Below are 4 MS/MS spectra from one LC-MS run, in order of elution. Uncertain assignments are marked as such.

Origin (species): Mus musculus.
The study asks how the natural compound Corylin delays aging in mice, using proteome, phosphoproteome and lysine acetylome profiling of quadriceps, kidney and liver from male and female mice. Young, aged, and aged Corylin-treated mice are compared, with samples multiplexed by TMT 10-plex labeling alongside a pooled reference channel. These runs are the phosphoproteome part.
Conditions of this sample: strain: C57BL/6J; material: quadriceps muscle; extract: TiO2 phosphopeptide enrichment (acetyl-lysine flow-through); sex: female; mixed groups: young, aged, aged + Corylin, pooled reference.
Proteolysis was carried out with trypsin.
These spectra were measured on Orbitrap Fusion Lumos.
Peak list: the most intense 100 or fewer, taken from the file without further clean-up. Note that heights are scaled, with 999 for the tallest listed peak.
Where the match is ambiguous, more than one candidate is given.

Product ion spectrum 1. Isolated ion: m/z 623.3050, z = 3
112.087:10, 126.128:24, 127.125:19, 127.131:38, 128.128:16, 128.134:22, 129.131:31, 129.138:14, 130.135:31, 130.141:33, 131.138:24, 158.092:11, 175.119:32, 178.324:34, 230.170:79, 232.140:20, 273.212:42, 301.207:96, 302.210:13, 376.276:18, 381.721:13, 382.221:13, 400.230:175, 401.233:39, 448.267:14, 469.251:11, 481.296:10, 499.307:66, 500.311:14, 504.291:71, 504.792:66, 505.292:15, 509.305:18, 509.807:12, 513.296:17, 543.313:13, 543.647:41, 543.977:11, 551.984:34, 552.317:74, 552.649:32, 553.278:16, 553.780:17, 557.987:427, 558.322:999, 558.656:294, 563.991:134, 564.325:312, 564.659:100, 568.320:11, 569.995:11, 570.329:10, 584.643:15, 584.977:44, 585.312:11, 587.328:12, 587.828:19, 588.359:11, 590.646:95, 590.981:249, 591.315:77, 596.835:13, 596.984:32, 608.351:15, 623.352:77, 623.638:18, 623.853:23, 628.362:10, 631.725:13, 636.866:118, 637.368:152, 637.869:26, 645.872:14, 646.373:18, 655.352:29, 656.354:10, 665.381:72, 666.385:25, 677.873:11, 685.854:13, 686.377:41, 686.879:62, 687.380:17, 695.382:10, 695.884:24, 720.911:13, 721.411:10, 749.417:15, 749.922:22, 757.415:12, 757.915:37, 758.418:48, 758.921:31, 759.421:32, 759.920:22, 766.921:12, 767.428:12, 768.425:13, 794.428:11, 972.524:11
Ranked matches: {"[+229.1629]-APTPS[+79.9663]PVRSVS[+79.9663]PAGR": 0.98}
Assigned peaks: 112.09 [imm(R-17)]; 126.13 [tag reporter]; 127.13 [tag reporter]; 127.13 [tag reporter]; 128.13 [tag reporter]; 128.13 [tag reporter]; 129.13 [tag reporter]; 129.14 [tag reporter]; 130.14 [tag reporter]; 130.14 [tag reporter]; 131.14 [tag reporter]; 158.09 [y1-17]; 175.12 [y1]; 230.17 [whole tag]; 232.14 [y2]; 273.21 [a1]; 301.21 [b1]; 302.21 [b1 M+1]; 382.22 [y4-18]; 400.23 [y4]; 401.23 [y4 M+1]; 469.25 [y5-98]; 481.30 [b3-18]; 499.31 [b3]; 500.31 [b3 M+1]; 504.29 [y10-98^2]; 504.79 [y10-98^2 M+1]; 505.29 [y10-98^2 M+2]; 509.31 [b8-98^2]; 509.81 [b8-98^2 M+1]; 553.28 [y10^2]; 553.78 [y10^2 M+1]; 568.32 [y6-98]; 590.65 [prec-98^3]; 655.35 [y7-98]; 656.35 [y7-98 M+1]; 665.38 [b5-98]; 666.39 [b5-98 M+1]; 685.85 [b11-98^2]

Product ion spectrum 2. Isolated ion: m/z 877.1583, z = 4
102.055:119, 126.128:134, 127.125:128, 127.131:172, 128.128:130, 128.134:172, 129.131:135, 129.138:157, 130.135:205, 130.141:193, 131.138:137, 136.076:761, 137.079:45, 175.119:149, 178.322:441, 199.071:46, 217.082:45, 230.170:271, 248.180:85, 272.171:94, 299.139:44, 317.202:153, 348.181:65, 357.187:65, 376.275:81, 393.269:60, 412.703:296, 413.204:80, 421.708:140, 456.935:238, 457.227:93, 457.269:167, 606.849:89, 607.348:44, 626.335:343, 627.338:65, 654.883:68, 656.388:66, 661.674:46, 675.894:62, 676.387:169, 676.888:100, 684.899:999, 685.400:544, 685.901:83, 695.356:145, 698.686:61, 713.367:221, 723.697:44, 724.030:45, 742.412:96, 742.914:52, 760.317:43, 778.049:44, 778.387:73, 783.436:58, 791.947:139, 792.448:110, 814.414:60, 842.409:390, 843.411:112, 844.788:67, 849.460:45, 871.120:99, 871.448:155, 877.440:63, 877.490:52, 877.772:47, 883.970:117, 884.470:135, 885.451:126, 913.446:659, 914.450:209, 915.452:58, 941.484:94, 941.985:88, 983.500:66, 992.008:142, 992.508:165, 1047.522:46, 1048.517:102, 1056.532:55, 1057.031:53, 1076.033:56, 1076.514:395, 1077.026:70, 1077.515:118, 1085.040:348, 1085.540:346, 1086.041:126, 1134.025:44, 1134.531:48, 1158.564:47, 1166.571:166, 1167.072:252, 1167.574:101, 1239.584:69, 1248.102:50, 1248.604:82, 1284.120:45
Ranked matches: {"[+229.1629]-SPPDSEAYYGETDS[+79.9663]DVDGPATQEK[+229.1629]PRR": 0.99}
Assigned peaks: 102.06 [imm(E)]; 126.13 [tag reporter]; 127.13 [tag reporter]; 127.13 [tag reporter]; 128.13 [tag reporter]; 128.13 [tag reporter]; 129.13 [tag reporter]; 129.14 [tag reporter]; 130.14 [tag reporter]; 130.14 [tag reporter]; 131.14 [tag reporter]; 136.08 [imm(Y)]; 137.08 [imm(Y) M+1]; 175.12 [y1]; 199.07 [int. SE-18]; 217.08 [int. SE]; 230.17 [whole tag]; 317.20 [b1]; 393.27 [y4^2]; 456.94 [y10^3]; 457.27 [y10^3 M+1]; 626.34 [b4]; 627.34 [b4 M+1]; 656.39 [y9^2]; 675.89 [y10-18^2]; 676.39 [y10-17^2]; 676.89 [y10-17^2 M+1]; 684.90 [y10^2]; 685.40 [y10^2 M+1]; 685.90 [y10^2 M+2]; 695.36 [b5-18]; 713.37 [b5]; 742.41 [y11^2]; 742.91 [y11^2 M+1]; 783.44 [y12-17^2]; 791.95 [y12^2]; 792.45 [y12^2 M+1]; 814.41 [a6]; 842.41 [b6]; 843.41 [b6 M+1]; 849.46 [y13^2]; 883.97 [y14-98^2]; 884.47 [y14-98^2 M+1]; 885.45 [a7]; 913.45 [b7]; 914.45 [b7 M+1]; 915.45 [b7 M+2]; 941.48 [y15-98^2]; 941.99 [y15-98^2 M+1]; 992.01 [y16-98^2]; 992.51 [y16-98^2 M+1]; 1048.52 [a8]; 1056.53 [y17-98^2]; 1057.03 [y17-98^2 M+1]; 1076.51 [b8]; 1077.52 [b8 M+1]; 1085.04 [y18-98^2]; 1085.54 [y18-98^2 M+1]; 1086.04 [y18-98^2 M+2]; 1134.03 [y18^2]; 1134.53 [y18^2 M+1]; 1166.57 [y19-98^2]; 1167.07 [y19-98^2 M+1]; 1167.57 [y19-98^2 M+2]; 1239.58 [b9]; 1248.10 [y20-98^2]; 1248.60 [y20-98^2 M+1]

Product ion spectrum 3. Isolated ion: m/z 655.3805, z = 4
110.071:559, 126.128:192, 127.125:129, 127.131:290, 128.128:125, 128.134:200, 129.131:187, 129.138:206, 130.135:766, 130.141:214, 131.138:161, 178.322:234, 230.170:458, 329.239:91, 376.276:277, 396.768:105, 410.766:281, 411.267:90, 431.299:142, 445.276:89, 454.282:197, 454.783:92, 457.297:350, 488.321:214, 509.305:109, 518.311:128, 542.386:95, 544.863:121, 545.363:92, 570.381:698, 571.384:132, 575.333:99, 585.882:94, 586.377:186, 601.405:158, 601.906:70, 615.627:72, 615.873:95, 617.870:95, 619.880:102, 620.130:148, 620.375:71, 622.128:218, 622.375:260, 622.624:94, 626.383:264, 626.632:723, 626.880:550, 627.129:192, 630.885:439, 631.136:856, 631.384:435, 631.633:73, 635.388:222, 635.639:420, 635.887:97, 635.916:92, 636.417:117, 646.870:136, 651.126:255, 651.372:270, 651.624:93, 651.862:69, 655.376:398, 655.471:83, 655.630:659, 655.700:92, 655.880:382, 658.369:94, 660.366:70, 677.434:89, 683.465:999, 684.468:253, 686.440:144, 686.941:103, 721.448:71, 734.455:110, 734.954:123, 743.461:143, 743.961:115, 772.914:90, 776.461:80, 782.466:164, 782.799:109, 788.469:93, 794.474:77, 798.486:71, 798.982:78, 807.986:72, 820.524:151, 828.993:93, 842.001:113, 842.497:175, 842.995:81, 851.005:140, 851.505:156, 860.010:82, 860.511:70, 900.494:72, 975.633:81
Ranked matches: {"[+229.1629]-VQLLHSQNT[+79.9663]SLINQK[+229.1629]K[+229.1629]": 0.50, "[+229.1629]-VQLLHSQNTS[+79.9663]LINQK[+229.1629]K[+229.1629]": 0.45}
Positional isomers that this scan does not fully resolve.
Assigned peaks (best match): 110.07 [imm(H)]; 126.13 [tag reporter]; 127.13 [tag reporter]; 127.13 [tag reporter]; 128.13 [tag reporter]; 128.13 [tag reporter]; 129.13 [tag reporter]; 129.14 [tag reporter]; 130.14 [tag reporter]; 130.14 [tag reporter]; 131.14 [tag reporter]; 230.17 [whole tag]; 329.24 [b1]; 376.28 [y1]; 410.77 [b5^2]; 411.27 [b5^2 M+1]; 431.30 [y3^2]; 445.28 [b6-18^2]; 454.28 [b6^2]; 454.78 [b6^2 M+1]; 457.30 [b2]; 488.32 [y4^2]; 509.31 [b7-18^2]; 518.31 [b7^2]; 542.39 [a3]; 544.86 [y5^2]; 545.36 [y5^2 M+1]; 570.38 [b3]; 571.38 [b3 M+1]; 575.33 [b8^2]; 601.41 [y6^2]; 601.91 [y6^2 M+1]; 630.89 [prec-98^4]; 631.14 [prec-98^4 M+1]; 631.38 [prec-98^4 M+2]; 631.63 [prec-98^4 M+3]; 635.92 [y7-18^2]; 636.42 [y7-18^2 M+1]; 651.13 [prec-17^4]; 651.37 [prec-17^4 M+1]; 651.62 [prec-17^4 M+2]; 655.38 [prec^4]; 655.47 [a4]; 655.63 [prec^4 M+1]; 655.88 [prec^4 M+2]; 660.37 [b10-98^2]; 683.47 [b4]; 684.47 [b4 M+1]; 686.44 [y8-98^2]; 686.94 [y8-98^2 M+1]; 743.46 [y9-98^2]; 743.96 [y9-98^2 M+1]; 820.52 [b5]; 851.01 [y11-98^2]; 851.51 [y11-98^2 M+1]; 975.63 [y4]

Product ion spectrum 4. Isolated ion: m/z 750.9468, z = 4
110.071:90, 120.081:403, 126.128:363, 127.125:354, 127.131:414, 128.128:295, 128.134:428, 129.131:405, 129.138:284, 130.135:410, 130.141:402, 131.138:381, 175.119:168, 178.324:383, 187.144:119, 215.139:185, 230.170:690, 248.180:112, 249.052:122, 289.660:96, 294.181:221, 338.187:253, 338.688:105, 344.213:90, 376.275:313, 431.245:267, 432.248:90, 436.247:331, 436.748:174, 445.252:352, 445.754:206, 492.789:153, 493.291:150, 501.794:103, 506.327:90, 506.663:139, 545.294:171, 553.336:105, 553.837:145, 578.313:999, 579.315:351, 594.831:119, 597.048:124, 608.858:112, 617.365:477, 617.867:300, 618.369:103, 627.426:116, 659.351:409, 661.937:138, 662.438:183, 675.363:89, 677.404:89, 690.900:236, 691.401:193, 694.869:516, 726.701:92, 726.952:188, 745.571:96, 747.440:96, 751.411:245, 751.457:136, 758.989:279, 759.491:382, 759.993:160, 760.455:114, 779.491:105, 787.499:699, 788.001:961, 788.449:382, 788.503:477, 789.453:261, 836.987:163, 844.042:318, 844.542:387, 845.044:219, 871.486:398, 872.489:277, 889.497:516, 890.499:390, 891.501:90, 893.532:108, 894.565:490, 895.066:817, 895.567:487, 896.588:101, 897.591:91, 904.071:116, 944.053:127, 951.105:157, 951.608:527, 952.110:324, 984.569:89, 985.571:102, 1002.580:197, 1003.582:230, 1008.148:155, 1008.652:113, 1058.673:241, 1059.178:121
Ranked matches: {"[+229.1629]-NSFPITIITLGPPS[+79.9663]K[+229.1629]PK[+229.1629]GPIR": 0.99}
Assigned peaks: 120.08 [imm(F)]; 126.13 [tag reporter]; 127.13 [tag reporter]; 127.13 [tag reporter]; 128.13 [tag reporter]; 128.13 [tag reporter]; 129.13 [tag reporter]; 129.14 [tag reporter]; 130.14 [tag reporter]; 130.14 [tag reporter]; 131.14 [tag reporter]; 175.12 [y1]; 230.17 [whole tag]; 344.21 [b1]; 431.25 [b2]; 432.25 [b2 M+1]; 578.31 [b3]; 579.32 [b3 M+1]; 627.43 [y7^2]; 661.94 [y8-98^2]; 662.44 [y8-98^2 M+1]; 675.36 [b4]; 758.99 [y10-98^2]; 759.49 [y10-98^2 M+1]; 759.99 [y10-98^2 M+2]; 760.46 [a5]; 787.50 [y11-98^2]; 788.00 [y11-98^2 M+1]; 788.45 [b5]; 788.50 [y11-98^2 M+2]; 789.45 [b5 M+1]; 844.04 [y12-98^2]; 844.54 [y12-98^2 M+1]; 845.04 [y12-98^2 M+2]; 871.49 [b6-18]; 872.49 [b6-18 M+1]; 889.50 [b6]; 890.50 [b6 M+1]; 891.50 [b6 M+2]; 894.57 [y13-98^2]; 895.07 [y13-98^2 M+1]; 895.57 [y13-98^2 M+2]; 896.59 [y6]; 897.59 [y6 M+1]; 951.11 [y14-98^2]; 984.57 [b7-18]; 985.57 [b7-18 M+1]; 1002.58 [b7]; 1003.58 [b7 M+1]